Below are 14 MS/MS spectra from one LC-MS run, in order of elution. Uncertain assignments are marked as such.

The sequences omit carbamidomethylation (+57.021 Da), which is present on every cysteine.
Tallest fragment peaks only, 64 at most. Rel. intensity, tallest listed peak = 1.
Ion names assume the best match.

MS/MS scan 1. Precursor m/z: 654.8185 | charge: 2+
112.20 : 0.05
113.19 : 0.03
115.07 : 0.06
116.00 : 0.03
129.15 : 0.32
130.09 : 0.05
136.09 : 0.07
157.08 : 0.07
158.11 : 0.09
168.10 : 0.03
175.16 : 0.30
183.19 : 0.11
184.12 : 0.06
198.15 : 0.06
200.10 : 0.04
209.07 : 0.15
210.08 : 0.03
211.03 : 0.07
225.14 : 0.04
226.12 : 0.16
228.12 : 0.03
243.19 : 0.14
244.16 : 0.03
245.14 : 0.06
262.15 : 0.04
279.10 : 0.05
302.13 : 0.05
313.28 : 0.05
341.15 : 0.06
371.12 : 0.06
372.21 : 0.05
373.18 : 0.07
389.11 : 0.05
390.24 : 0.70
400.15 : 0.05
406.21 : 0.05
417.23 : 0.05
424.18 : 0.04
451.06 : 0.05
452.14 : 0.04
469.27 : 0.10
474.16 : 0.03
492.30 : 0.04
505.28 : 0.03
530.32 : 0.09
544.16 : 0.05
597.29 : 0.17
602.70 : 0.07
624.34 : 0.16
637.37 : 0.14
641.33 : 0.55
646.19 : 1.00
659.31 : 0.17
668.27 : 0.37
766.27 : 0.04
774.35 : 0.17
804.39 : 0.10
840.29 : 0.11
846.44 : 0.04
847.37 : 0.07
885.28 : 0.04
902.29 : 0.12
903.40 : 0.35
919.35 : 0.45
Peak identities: 175.16: y1 +R, 262.15: y2 +S, 390.24: y3 +Q, 505.28: y4 +D, 668.27: y5 +Y, 840.29: y7 +GD, 228.12: b2 +RA, 341.15: b3 +L, 469.27: b4 +Q, 641.33: b6 +GD, 804.39: b7 +Y, 919.35: b8 +D, 157.08: y1-H2O, 158.11: y1-NH3, 245.14: y2-NH3, 373.18: y3-NH3, 766.27: y6-NH3, 211.03: b2-NH3, 624.34: b6-NH3, 129.15: a1, 200.10: a2, 313.28: a3, 646.19: p-H2O++, 136.09: Imm-Y
Best candidate: RALQGDYDQSR
Estimated probability: 0.99
Alternative assignments: nothing close
Mods: none
Matched intensity: 61%
Bond coverage: 8 of 10
Neutral mass: 1307.622 Da

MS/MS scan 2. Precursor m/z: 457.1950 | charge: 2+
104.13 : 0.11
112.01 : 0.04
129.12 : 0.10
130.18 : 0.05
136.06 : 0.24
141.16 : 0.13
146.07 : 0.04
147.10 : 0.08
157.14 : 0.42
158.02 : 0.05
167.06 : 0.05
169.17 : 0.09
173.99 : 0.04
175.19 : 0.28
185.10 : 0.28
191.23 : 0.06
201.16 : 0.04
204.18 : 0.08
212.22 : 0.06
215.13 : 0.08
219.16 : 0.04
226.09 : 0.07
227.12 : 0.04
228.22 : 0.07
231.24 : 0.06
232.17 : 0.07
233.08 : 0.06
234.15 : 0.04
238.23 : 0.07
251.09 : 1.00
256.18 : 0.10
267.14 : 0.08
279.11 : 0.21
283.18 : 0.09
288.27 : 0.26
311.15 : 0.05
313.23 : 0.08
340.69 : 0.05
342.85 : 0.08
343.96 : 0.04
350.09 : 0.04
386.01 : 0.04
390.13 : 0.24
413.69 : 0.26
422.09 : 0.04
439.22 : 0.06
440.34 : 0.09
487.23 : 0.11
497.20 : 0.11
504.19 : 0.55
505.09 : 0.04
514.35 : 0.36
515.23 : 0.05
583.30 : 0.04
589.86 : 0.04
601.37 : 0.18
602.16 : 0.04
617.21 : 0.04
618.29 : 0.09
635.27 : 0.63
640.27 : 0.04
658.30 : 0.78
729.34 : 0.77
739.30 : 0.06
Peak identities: 175.19: y1 +R, 232.17: y2 +G, 390.13: y4 +GT, 504.19: y5 +N, 635.27: y6 +M, 279.11: b2 +DY, 739.30: b7, 157.14: y1-H2O, 215.13: y2-NH3, 487.23: y5-NH3, 617.21: y6-H2O, 618.29: y6-NH3, 251.09: a2, 104.13: Imm-M, 136.06: Imm-Y, 505.09: y5 isotope
Best candidate: DYMNGTGR
Estimated probability: 0.99
Alternative assignments: nothing close
Mods: none
Matched intensity: 43%
Bond coverage: 5 of 7
Neutral mass: 912.375 Da

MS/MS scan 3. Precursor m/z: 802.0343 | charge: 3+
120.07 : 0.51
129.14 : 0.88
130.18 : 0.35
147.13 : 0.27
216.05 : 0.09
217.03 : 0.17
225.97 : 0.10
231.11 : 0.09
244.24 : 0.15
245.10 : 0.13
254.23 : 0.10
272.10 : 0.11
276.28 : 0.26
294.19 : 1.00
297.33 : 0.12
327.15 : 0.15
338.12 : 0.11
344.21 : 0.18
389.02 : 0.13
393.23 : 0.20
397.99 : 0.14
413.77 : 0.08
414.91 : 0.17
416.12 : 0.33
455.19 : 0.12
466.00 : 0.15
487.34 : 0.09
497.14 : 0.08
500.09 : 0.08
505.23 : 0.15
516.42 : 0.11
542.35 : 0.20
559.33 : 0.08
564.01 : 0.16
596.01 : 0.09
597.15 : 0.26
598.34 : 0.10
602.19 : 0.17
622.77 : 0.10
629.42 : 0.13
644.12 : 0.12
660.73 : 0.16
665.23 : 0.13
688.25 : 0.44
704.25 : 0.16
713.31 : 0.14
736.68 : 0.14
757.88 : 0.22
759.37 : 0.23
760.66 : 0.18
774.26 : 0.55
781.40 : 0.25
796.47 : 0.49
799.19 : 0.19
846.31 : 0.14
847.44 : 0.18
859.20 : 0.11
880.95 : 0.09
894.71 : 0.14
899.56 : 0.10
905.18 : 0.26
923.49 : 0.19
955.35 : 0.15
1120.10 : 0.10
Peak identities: 147.13: y1 +K, 294.19: y2 +F, 393.23: y3 +V, 413.77: y7++, 955.35: y8 +E, 859.20: y16++, 894.71: y17++ +A, 216.05: b2 +KS, 416.12: b4 +EA, 688.25: b8, 759.37: b9 +A, 846.31: b10 +S, 129.14: y1-H2O, 327.15: b3-H2O, 455.19: b5-H2O, 542.35: y9++ or b6-H2O, 120.07: Imm-F
Best candidate: KSEAGSGAASSSGEDKENDGFVFK
Estimated probability: 0.99
Alternative assignments: nothing close
Mods: none
Matched intensity: 39%
Bond coverage: 11 of 23
Neutral mass: 2403.081 Da

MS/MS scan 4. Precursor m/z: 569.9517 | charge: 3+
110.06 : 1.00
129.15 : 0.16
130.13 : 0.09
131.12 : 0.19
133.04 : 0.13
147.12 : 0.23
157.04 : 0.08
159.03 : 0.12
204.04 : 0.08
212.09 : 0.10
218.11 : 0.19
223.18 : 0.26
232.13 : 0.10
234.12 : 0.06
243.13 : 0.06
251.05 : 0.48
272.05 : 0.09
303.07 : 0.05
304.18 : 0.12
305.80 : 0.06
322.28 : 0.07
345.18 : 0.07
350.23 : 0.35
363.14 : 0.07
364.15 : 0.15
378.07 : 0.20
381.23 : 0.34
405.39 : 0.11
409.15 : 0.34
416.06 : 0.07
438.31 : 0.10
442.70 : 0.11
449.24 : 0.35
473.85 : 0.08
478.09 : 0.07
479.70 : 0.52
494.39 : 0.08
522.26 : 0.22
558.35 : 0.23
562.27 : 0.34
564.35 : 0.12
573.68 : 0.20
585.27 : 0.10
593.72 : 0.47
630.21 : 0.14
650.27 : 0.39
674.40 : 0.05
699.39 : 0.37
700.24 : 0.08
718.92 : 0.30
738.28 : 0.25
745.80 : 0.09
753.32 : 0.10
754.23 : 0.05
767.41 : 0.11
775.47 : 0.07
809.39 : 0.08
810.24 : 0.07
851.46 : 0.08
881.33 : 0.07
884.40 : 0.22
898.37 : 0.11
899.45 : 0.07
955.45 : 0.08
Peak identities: 147.12: y1 +K, 218.11: y2 +A, 378.07: y3 +C, 449.24: y4 +A, 562.27: y5 +L, 699.39: y6 +H, 350.23: y6++, 884.40: y8 +GQ, 442.70: y8++, 955.45: y9 +A, 478.09: y9++, 558.35: y10++ +C, 593.72: y11++ +A, 650.27: y12++ +L, 718.92: y13++ +H, 479.70: y13+++, 775.47: y14++ +L, 159.03: b2 +SA, 272.05: b3 +L, 409.15: b4 +H, 522.26: b5 +L, 753.32: b7 +AC, 881.33: b9 +AG, 573.68: b11++ +QH, 630.21: b12++ +L, 745.80: b14++ +AC, 129.15: y1-H2O, 809.39: y7-H2O, 131.12: a2, 381.23: a4, 110.06: Imm-H, 700.24: y6 isotope, 754.23: b7 isotope
Best candidate: SALHLACAGQHLACAK
Estimated probability: 0.99
Alternative assignments: nothing close
Mods: only the fixed ones
Matched intensity: 69%
Bond coverage: 14 of 15
Neutral mass: 1706.833 Da

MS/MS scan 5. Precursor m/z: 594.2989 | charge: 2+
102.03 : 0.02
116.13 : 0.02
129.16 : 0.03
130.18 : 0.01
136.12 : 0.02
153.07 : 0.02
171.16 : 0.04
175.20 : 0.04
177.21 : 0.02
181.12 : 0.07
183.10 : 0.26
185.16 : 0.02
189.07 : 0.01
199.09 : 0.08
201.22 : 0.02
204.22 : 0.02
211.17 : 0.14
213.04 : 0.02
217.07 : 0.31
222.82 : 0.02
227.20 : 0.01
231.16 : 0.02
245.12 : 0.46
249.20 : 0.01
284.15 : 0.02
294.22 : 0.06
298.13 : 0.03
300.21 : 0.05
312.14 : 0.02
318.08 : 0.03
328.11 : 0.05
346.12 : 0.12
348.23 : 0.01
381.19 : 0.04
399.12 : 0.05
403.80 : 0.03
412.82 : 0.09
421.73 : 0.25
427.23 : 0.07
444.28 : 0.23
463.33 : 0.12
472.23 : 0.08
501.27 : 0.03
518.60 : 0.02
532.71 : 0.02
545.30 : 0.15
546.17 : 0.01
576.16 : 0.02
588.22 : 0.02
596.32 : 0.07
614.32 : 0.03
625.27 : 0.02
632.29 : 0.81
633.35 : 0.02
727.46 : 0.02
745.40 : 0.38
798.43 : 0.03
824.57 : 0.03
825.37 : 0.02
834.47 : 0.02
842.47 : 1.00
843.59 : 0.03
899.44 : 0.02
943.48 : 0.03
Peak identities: 175.20: y1 +R, 444.28: y4 +PTA, 545.30: y5 +T, 632.29: y6 +S, 745.40: y7 +L, 842.47: y8 +P, 421.73: y8++, 943.48: y9 +T, 472.23: y9++, 245.12: b2 +DE, 346.12: b3 +T, 427.23: y4-NH3, 614.32: y6-H2O, 412.82: y8-H2O++, 463.33: y9-H2O++, 328.11: b3-H2O, 625.27: b6-H2O, 217.07: a2, 318.08: a3, 546.17: y5 isotope, 633.35: y6 isotope, 843.59: y8 isotope
Best candidate: DETPLSTPTAR
Estimated probability: 0.99
Alternative assignments: nothing close
Mods: none
Matched intensity: 74%
Bond coverage: 7 of 10
Neutral mass: 1186.583 Da

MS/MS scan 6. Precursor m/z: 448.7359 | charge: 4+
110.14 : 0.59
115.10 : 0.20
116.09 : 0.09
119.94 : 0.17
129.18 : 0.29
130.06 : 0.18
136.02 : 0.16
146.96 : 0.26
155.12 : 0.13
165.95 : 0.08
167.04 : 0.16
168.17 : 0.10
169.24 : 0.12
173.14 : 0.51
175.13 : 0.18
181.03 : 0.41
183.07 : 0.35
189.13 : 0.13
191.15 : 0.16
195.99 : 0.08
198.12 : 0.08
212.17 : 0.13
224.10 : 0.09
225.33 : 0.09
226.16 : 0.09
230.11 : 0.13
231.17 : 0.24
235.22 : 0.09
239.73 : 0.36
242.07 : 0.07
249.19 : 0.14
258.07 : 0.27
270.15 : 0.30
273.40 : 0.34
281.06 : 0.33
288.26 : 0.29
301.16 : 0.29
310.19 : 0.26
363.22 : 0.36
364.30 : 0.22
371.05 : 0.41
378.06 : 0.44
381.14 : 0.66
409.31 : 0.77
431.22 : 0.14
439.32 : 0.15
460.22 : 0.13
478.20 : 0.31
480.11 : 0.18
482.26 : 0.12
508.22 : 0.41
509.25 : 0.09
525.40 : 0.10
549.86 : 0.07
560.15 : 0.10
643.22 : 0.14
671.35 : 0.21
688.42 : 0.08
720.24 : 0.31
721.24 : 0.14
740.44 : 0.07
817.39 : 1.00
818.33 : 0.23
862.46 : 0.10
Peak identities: 146.96: y1 +K, 310.19: y2 +Y, 224.10: y3++ +H, 560.15: y4 +L, 720.24: y5 +C, 817.39: y6 +P, 409.31: y6++, 381.14: b3 +KHD, 191.15: b3++, 478.20: b4 +P, 239.73: b4++, 688.42: b6 +PL, 862.46: b8 +SS, 460.22: b4-H2O, 671.35: b6-NH3, 288.26: b5++ or b8+++, 110.14: Imm-H, 136.02: Imm-Y, 721.24: y5 isotope, 818.33: y6 isotope
Best candidate: KHDPPLSSIPCLHYK
Estimated probability: 0.99
Alternative assignments: nothing close
Mods: only the fixed ones
Matched intensity: 42%
Bond coverage: 10 of 14
Neutral mass: 1790.914 Da

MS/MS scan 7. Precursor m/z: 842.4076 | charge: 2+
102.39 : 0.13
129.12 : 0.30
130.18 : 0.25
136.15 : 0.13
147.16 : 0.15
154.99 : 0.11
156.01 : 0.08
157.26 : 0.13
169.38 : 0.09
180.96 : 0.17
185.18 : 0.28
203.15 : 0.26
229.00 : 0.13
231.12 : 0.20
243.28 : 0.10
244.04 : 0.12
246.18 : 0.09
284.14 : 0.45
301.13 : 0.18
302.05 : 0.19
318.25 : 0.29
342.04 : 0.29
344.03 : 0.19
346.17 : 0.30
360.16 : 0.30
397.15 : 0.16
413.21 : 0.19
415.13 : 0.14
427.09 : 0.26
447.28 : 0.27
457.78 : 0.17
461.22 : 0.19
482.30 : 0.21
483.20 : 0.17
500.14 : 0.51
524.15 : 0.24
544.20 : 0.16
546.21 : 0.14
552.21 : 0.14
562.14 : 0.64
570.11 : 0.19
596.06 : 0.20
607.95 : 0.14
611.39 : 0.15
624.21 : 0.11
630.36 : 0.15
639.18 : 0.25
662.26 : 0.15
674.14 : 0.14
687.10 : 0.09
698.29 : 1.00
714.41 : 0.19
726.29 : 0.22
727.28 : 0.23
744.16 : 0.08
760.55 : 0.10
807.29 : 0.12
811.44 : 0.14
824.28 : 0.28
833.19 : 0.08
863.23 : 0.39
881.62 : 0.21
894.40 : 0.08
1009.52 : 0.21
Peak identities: 147.16: y1 +K, 284.14: y2 +H, 413.21: y3 +E, 500.14: y4 +S, 698.29: y6 +PT, 811.44: y7 +L, 1009.52: y9 +PT, 203.15: b2 +TT, 447.28: b4 +ED, 562.14: b5 +D, 129.12: y1-H2O, 894.40: y8-H2O, 544.20: b5-H2O, 744.16: a7
Best candidate: TTEDDIPTLPTSEHK
Estimated probability: 0.99
Alternative assignments: nothing close
Mods: none
Matched intensity: 33%
Bond coverage: 10 of 14
Neutral mass: 1682.801 Da

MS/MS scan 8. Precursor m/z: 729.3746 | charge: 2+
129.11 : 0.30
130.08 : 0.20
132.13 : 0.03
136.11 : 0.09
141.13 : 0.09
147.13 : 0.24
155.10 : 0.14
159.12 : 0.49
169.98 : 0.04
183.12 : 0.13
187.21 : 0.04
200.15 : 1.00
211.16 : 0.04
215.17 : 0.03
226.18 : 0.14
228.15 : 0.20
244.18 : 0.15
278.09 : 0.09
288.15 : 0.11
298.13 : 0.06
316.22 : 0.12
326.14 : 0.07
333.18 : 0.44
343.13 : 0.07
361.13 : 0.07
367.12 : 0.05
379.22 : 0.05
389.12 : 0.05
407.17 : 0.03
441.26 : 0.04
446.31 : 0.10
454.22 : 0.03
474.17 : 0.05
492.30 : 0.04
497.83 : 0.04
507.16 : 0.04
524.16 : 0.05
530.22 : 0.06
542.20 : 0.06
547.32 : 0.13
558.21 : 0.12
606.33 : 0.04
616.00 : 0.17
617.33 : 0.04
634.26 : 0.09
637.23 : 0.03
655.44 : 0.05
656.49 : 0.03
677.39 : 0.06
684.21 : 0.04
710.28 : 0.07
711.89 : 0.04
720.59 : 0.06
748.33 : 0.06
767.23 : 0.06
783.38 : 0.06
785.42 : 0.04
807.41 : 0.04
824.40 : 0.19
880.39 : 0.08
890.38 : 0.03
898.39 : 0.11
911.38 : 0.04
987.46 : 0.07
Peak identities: 147.13: y1 +K, 333.18: y2 +W, 446.31: y3 +L, 547.32: y4 +T, 710.28: y5 +Y, 824.40: y6 +N, 987.46: y7 +Y, 558.21: y8++ +K, 616.00: y9++ +D, 228.15: b2 +NI, 343.13: b3 +D, 634.26: b5 +KY, 748.33: b6 +N, 911.38: b7 +Y, 129.11: y1-H2O, 316.22: y2-NH3, 530.22: y4-NH3, 807.41: y6-NH3, 211.16: b2-NH3, 326.14: b3-NH3, 454.22: b4-NH3, 617.33: b5-NH3, 200.15: a2, 606.33: a5, 136.11: Imm-Y, 159.12: Imm-W
Best candidate: NIDKYNYTLWK
Estimated probability: 0.99
Alternative assignments: nothing close
Mods: none
Matched intensity: 63%
Bond coverage: 9 of 10
Neutral mass: 1456.735 Da

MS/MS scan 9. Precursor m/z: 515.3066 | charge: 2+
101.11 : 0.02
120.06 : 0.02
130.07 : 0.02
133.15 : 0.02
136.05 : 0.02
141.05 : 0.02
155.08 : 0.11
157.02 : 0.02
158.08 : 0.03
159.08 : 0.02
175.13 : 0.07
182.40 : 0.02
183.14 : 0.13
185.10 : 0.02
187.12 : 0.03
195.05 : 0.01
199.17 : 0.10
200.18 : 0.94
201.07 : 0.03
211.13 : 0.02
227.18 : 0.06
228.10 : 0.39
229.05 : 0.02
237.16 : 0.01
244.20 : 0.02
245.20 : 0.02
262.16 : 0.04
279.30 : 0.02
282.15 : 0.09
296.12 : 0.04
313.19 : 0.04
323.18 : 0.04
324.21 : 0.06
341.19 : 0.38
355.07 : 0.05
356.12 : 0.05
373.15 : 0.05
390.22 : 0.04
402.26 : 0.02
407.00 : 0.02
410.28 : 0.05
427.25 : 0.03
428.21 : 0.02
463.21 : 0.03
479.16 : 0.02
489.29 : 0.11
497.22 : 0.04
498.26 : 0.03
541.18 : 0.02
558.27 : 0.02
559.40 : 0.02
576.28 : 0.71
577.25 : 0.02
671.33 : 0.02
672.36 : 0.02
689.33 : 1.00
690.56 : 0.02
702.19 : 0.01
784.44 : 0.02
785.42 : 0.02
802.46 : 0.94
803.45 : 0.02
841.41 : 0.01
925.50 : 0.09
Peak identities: 175.13: y1 +R, 262.16: y2 +S, 390.22: y3 +Q, 489.29: y4 +V, 576.28: y5 +S, 689.33: y6 +I, 802.46: y7 +L, 228.10: b2 +NL, 341.19: b3 +L, 157.02: y1-H2O, 158.08: y1-NH3, 244.20: y2-H2O, 373.15: y3-NH3, 558.27: y5-H2O, 671.33: y6-H2O, 323.18: b3-H2O, 324.21: b3-NH3, 200.18: a2, 313.19: a3, 577.25: y5 isotope, 803.45: y7 isotope
Best candidate: NLLISVQSR
Estimated probability: 0.99
Alternative assignments: nothing close
Mods: none
Matched intensity: 78%
Bond coverage: 7 of 8
Neutral mass: 1028.599 Da

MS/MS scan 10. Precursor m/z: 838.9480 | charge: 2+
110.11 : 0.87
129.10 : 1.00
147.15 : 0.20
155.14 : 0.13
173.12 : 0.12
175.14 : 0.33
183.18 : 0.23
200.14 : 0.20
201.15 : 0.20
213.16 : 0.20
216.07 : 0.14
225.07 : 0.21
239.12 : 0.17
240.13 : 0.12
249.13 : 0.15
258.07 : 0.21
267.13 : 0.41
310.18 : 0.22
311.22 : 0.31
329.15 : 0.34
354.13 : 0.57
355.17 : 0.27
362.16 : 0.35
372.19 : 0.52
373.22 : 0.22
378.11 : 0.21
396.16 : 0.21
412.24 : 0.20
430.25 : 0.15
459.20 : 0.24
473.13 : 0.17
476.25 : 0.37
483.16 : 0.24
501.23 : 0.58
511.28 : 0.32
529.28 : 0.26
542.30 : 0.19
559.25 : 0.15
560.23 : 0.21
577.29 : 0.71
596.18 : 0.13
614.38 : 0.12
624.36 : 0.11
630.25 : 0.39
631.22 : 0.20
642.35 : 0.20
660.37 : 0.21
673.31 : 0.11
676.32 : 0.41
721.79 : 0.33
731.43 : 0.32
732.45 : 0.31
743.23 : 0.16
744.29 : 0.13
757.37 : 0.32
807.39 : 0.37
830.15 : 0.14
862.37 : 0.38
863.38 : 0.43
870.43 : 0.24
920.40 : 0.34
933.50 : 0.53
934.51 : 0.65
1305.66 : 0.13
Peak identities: 147.15: y1 +K, 362.16: y3 +SQ, 476.25: y4 +N, 577.29: y5 +T, 676.32: y6 +V, 807.39: y7 +M, 920.40: y8 +L, 200.14: b2 +KA, 329.15: b3 +E, 430.25: b4 +T, 529.28: b5 +V, 642.35: b6 +L, 757.37: b7 +D, 870.43: b8 +L, 129.10: y1-H2O, 258.07: y2-NH3, 459.20: y4-NH3, 559.25: y5-H2O, 560.23: y5-NH3, 183.18: b2-NH3, 311.22: b3-H2O, 412.24: b4-H2O, 511.28: b5-H2O, 624.36: b6-H2O, 614.38: a6, 501.23: a5 or b9++, 830.15: p-H2O++
Best candidate: KAETVLDLMVTNSQK
Estimated probability: 0.99
Alternative assignments: nothing close
Mods: none
Matched intensity: 45%
Bond coverage: 12 of 14
Neutral mass: 1675.881 Da

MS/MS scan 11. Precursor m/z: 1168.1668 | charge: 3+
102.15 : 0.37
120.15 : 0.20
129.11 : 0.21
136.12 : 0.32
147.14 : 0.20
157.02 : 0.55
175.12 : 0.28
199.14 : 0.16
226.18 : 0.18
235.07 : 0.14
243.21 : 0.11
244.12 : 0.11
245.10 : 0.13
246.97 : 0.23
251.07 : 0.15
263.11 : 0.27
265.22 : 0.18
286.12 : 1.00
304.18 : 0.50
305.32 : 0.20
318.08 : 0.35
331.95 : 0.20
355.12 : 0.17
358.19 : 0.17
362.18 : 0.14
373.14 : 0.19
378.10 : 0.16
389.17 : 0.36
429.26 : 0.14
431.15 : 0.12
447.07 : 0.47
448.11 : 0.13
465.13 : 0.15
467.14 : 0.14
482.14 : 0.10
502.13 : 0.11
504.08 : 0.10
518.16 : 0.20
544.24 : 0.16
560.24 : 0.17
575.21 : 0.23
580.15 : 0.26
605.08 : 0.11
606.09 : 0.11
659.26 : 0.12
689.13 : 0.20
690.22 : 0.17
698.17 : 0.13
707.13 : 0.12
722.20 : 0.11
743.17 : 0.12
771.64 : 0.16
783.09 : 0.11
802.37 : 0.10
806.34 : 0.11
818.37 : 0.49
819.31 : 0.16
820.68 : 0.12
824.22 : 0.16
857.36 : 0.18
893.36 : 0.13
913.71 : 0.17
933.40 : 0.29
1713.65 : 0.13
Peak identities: 147.14: y1 +K, 389.17: y3 +NK, 575.21: y5 +SV, 818.37: y7 +EN, 933.40: y8 +D, 771.64: y14++, 1713.65: y16 +GD, 857.36: y16++, 913.71: y17++ +L, 175.12: b2 +SS, 304.18: b3 +E, 467.14: b4 +Y, 157.02: b2-H2O, 286.12: b3-H2O, 689.13: y6 or b12++, 120.15: Imm-F, 136.12: Imm-Y, 819.31: y7 isotope
Best candidate: SSEYSDDFDSDEIVSLGDFSDTSADENSVNKK
Estimated probability: 0.90
Alternative assignments: nothing close
Mods: none
Matched intensity: 42%
Bond coverage: 11 of 31
Neutral mass: 3501.479 Da

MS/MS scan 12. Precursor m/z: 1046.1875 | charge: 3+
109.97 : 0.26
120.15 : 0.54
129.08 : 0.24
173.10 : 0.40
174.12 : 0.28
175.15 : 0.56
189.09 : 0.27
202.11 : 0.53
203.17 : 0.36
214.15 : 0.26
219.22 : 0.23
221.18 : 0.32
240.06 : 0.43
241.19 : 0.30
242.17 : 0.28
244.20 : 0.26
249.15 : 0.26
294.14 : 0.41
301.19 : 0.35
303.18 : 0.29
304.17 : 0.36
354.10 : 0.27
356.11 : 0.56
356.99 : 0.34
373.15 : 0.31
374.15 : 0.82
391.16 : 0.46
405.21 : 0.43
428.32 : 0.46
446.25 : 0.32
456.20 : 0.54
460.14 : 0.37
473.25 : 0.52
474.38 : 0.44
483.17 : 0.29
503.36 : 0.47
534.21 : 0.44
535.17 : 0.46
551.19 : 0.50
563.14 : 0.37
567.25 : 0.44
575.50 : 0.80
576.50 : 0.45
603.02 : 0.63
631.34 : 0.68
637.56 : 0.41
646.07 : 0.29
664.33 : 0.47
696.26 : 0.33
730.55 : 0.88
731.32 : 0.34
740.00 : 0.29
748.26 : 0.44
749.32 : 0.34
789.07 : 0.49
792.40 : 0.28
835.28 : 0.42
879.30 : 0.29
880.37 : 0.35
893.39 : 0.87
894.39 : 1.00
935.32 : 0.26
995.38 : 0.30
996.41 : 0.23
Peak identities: 175.15: y1 +R, 303.18: y2 +K, 503.36: y4 +SL, 631.34: y5 +Q, 730.55: y6 +V, 893.39: y7 +Y, 354.10: b3 +[Gln->pyro-Glu]-QEL, 483.17: b4 +E, 748.26: b6 +QH, 835.28: b7 +S, 740.00: b14-H2O++, 109.97: Imm-H, 120.15: Imm-F
Best candidate: [Gln->pyro-Glu]-QELEQHSVDTASTSDAVTFITYVQSLKR
Estimated probability: 0.90
Alternative assignments: nothing close
Mods: cyclisation to pyroglutamate on the N-terminus
Matched intensity: 23%
Bond coverage: 10 of 27
Neutral mass: 3135.541 Da

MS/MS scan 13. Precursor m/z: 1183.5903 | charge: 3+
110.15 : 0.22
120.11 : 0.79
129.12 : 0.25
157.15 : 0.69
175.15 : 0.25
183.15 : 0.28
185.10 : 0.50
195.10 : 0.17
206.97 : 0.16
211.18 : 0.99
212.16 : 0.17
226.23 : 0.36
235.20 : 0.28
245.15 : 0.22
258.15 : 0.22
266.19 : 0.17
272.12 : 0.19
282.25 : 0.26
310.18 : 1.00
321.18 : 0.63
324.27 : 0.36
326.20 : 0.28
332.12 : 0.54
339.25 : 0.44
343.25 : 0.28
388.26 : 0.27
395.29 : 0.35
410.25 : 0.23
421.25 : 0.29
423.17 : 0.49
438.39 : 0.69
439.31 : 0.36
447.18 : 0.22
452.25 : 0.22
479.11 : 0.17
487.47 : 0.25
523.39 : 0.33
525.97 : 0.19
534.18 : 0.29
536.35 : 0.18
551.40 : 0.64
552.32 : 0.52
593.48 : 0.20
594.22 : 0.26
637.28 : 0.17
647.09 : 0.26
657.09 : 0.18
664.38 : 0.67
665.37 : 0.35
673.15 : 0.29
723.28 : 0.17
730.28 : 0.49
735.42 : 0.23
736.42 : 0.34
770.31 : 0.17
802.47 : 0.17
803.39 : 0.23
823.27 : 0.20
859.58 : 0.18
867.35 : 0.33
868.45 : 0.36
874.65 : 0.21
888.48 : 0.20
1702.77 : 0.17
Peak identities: 388.26: y3 +LQK, 195.10: y3++, 730.28: y6 +GWV, 867.35: y7 +H, 185.10: b2 +AI, 332.12: b3 +F, 534.18: b5 +SD, 551.40: b10++, 258.15: y2-NH3, 157.15: a2, 110.15: Imm-H, 120.11: Imm-F
Best candidate: AIFSDEDPLLPPAMGEHTVNESAIFHGWVLQK
Estimated probability: 0.90
Alternative assignments: nothing close
Mods: none
Matched intensity: 24%
Bond coverage: 7 of 31
Neutral mass: 3547.749 Da

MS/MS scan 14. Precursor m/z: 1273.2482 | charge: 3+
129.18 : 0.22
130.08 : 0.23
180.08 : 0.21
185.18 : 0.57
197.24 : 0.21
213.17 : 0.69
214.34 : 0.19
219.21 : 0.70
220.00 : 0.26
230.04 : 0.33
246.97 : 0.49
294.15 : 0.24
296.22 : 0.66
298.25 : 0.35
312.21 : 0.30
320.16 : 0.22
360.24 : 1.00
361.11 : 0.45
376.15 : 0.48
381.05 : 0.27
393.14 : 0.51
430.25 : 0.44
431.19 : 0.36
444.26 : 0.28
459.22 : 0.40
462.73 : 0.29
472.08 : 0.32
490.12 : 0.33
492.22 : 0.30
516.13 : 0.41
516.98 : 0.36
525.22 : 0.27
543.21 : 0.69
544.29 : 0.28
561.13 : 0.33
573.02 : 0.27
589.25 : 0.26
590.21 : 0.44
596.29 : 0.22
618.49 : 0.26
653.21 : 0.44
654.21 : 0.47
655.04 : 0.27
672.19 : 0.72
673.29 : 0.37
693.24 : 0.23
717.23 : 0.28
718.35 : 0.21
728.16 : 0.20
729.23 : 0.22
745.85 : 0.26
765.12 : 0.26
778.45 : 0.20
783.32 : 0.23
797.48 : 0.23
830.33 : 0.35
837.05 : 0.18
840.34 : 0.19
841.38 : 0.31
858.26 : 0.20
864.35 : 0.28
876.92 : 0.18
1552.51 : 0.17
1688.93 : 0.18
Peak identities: 294.15: y2 +M[Oxidation]K, 653.21: y5 +PVY, 213.17: b2 +VL, 360.24: b3 +M[Oxidation], 459.22: b4 +V, 717.23: b6 +EE, 129.18: y1-H2O, 130.08: y1-NH3, 185.18: a2
Best candidate: VLM[Oxidation]VEEPSMNLEWLYGCPPPYHTFEEPVYM[Oxidation]K
Estimated probability: 0.60
Alternative assignments: nothing close
Neutral mass: 3816.723 Da

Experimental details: Digestion: trypsin. Instrument | Orbitrap Fusion Lumos. Fragment m/z values are accurate only to about 0.5.